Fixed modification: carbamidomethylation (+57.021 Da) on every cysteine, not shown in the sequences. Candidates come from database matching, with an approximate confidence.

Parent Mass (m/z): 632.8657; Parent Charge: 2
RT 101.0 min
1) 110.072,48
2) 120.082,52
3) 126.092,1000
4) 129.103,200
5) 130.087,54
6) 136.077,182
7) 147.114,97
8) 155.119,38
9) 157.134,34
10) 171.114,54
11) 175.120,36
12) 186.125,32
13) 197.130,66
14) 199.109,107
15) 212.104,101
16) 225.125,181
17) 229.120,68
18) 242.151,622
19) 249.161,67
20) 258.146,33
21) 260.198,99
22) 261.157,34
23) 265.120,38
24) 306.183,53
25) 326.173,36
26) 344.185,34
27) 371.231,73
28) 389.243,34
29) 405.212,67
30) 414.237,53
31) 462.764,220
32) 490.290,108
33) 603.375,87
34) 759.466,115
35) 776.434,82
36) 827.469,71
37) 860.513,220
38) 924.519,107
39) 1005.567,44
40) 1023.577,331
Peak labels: 147.114 -> y1, 260.198 -> y2, 389.243 -> y3, 490.290 -> y4, 603.375 -> y5, 759.466 -> y7, 860.513 -> y8, 1023.577 -> y9, 242.151 -> b2, 405.212 -> b3, 129.103 -> y1-H2O, 130.087 -> y1-NH3, 371.231 -> y3-H2O, 1005.567 -> y9-H2O, 225.125 -> b2-NH3, 258.146 -> int(TGV), 265.120 -> int(YT), 326.173 -> int(LTE-H2O), 344.185 -> int(LTE), 136.077 -> immonium Y
Match: [Acetyl]-AKYTGVLTELK
ID confidence: 98%
Other possibilities: n/a
Error: +7.4 ppm
Explained intensity: 53%
Backbone bonds with an ion: 8 of 10
From protein: Glycine dehydrogenase (decarboxylating), mitochondrial (GLDC, P23378)
Organism: Homo sapiens
Precursor neutral mass: 1263.717 Da
Order not fixed by the main ion series: A1-K2, G5-V6

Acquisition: In terms of species, the sample is from Homo sapiens. Recorded for this sample: method: Q Exactive, LC-MS/MS. Protein digestion was performed with trypsin. These are HCD spectra.